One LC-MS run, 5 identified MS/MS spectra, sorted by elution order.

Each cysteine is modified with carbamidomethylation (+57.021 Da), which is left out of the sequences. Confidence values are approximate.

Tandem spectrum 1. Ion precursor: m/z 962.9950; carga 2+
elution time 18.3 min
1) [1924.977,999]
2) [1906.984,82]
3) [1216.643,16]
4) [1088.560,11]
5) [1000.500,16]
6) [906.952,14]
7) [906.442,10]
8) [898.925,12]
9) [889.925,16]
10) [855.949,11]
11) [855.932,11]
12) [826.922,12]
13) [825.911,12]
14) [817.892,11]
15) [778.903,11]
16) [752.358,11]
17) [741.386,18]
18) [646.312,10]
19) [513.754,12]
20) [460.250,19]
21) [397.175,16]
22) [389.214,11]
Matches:
1. ITETTYKYAHEKANQK: 0.90
Modifications: none
Peak annotations: 1924.977 = p, 460.250 = y4, 1000.500 = b8, 1216.643 = y10, 889.925 = b15^2+, 906.952 = y15^2+ isotope, 825.911 = b14^2+, 1088.560 = y9, 389.214 = y3, 855.932 = y14^2+, 906.442 = y15^2+

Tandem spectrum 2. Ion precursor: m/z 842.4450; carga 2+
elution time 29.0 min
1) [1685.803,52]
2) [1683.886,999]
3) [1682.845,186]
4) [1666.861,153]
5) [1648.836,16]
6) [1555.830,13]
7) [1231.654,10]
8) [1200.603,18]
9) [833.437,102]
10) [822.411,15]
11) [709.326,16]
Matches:
1. QNLKSYKIFDQSGR: 0.90
Modifications: none
Peak annotations: 1683.886 = p, 833.437 = p-H2O^2+, 1200.603 = y10, 709.326 = y6, 822.411 = y7, 1555.830 = y13

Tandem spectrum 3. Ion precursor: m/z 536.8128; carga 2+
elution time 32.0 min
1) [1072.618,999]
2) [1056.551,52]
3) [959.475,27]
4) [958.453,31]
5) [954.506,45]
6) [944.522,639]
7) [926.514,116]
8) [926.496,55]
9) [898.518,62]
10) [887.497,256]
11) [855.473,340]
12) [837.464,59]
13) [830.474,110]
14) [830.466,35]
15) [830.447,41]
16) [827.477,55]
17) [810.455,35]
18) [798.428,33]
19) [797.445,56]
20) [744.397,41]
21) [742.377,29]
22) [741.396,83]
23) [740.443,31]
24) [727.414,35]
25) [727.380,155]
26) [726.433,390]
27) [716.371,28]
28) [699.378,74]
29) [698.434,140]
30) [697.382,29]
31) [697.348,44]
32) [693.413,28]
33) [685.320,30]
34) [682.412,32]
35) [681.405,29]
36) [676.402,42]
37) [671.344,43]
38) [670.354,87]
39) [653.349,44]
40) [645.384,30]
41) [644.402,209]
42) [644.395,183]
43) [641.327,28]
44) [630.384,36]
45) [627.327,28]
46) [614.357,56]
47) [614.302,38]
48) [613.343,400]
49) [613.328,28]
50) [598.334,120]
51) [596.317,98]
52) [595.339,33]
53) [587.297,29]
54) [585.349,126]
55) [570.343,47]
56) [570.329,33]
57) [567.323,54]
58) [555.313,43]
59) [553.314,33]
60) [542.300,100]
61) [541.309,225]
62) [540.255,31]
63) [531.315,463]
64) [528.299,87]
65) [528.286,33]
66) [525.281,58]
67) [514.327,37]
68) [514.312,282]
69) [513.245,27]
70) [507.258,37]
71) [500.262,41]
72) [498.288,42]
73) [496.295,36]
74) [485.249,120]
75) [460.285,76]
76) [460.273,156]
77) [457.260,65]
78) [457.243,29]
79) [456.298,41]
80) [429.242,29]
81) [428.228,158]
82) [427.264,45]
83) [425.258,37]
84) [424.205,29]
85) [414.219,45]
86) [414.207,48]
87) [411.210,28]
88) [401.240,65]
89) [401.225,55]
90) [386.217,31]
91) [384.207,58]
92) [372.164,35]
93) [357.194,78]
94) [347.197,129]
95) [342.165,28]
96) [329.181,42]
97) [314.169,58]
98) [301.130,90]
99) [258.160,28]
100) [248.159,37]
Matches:
1. KGGWIALEAK: 0.99
Modifications: none
Peak annotations: 1072.618 = p, 944.522 = y9, 531.315 = y5, 613.343 = b6, 726.433 = b7, 855.473 = b8, 514.312 = a5, 887.497 = y8, 644.395 = y6, 428.228 = int. GWIA, 460.273 = y4, 698.434 = a7, 347.197 = y3, 585.349 = a6, 926.514 = b9, 830.474 = y7, 542.300 = b5, 596.317 = b6-NH3, 301.130 = int. GGW, 528.299 = p-NH3^2+, 357.194 = int. GWI, 898.518 = a9, 837.464 = b8-H2O, 314.169 = int. ALE, 525.281 = b5-NH3, 827.477 = a8, 329.181 = y3-H2O, 595.339 = b6-H2O, 411.210 = b4-H2O

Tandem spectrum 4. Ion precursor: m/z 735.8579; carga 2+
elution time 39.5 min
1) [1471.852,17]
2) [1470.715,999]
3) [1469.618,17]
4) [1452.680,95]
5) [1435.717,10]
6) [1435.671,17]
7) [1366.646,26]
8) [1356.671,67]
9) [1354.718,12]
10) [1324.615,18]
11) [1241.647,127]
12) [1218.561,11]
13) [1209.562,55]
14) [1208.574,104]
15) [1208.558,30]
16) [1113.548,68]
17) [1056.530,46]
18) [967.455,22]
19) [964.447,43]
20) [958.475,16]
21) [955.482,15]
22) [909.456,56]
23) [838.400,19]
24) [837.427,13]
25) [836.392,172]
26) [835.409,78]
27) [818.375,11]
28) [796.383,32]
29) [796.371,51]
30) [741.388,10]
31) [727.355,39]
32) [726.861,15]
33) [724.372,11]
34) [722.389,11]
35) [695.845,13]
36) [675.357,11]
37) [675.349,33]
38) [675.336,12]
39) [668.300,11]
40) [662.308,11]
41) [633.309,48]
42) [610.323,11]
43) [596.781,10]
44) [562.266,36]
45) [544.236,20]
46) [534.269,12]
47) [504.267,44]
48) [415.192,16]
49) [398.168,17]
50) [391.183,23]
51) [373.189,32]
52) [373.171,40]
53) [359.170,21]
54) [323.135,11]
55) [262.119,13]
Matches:
1. NDKGFLYELEDK: 0.99
Modifications: none
Peak annotations: 1470.715 = p, 1241.647 = y10, 1113.548 = y9, 1356.671 = y11, 909.456 = y7, 1209.562 = b10, 796.371 = y6, 633.309 = y5, 1056.530 = y8, 504.267 = y4, 373.171 = y3-H2O, 727.355 = p-NH3^2+, 562.266 = b5, 675.349 = b6, 391.183 = y3, 967.455 = b8, 838.400 = b7, 1324.615 = b11, 398.168 = b4-NH3, 415.192 = b4, 726.861 = p-H2O^2+, 534.269 = a5, 596.781 = b10-NH3^2+

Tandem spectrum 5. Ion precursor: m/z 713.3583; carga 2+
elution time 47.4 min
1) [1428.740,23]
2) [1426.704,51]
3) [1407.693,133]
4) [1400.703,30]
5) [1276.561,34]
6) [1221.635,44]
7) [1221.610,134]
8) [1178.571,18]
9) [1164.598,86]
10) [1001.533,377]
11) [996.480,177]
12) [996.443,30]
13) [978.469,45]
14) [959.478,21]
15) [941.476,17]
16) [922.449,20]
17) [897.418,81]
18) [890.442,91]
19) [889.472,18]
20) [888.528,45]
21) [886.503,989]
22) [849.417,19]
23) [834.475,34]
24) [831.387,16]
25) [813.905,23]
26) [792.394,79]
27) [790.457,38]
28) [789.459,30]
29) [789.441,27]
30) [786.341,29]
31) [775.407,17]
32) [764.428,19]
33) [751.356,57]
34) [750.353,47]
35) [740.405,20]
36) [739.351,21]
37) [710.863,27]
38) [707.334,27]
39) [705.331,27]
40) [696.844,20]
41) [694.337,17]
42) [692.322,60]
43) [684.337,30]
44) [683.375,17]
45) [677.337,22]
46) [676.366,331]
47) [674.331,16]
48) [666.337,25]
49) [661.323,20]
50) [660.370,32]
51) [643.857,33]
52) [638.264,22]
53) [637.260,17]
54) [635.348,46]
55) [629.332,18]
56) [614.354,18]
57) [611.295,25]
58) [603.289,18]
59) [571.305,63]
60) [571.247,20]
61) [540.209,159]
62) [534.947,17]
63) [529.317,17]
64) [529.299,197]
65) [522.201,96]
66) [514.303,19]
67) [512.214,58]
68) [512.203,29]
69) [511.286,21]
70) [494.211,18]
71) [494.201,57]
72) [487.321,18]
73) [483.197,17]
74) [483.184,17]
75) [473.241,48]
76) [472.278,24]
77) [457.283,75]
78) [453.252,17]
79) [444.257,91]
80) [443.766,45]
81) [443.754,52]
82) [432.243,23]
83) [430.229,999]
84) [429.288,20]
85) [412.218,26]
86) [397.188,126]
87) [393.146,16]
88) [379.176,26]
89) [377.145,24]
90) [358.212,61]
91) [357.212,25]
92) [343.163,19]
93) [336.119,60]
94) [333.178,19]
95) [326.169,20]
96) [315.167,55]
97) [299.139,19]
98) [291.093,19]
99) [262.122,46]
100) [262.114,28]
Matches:
1. GFGYDPIFVPEGK: 0.99
Modifications: none
Peak annotations: 430.229 = y4, 886.503 = y8, 1001.533 = y9, 676.366 = y6, 529.299 = y5, 996.480 = b9, 540.209 = b5, 1221.610 = y11, 522.201 = b5-H2O, 1164.598 = y10, 897.418 = b8, 457.283 = int. PIFV, 358.212 = int. PIF, 336.119 = int. GYD, 512.214 = a5, 315.167 = y3-H2O, 443.754 = y8^2+, 473.241 = int. DPIF, 750.353 = b7, 262.122 = b3, 978.469 = b9-H2O, 789.459 = y7, 412.218 = y4-H2O, 511.286 = y5-H2O, 326.169 = int. DPI, 333.178 = y3, 637.260 = b6, 683.375 = int. PIFVPE

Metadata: This sample is of Chryseobacterium nematophagum origin. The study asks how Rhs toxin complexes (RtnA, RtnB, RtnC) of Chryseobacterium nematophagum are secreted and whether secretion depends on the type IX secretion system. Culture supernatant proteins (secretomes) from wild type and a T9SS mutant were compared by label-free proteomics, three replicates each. Overnight culture supernatants were filtered and proteins precipitated with TCA, then digested with trypsin by FASP. Peptides were run by nanoLC on a C18 Aurora column coupled to a timsTOF HT in DDA-PASEF mode. Cleavage enzyme: trypsin. These spectra were measured on timsTOF HT.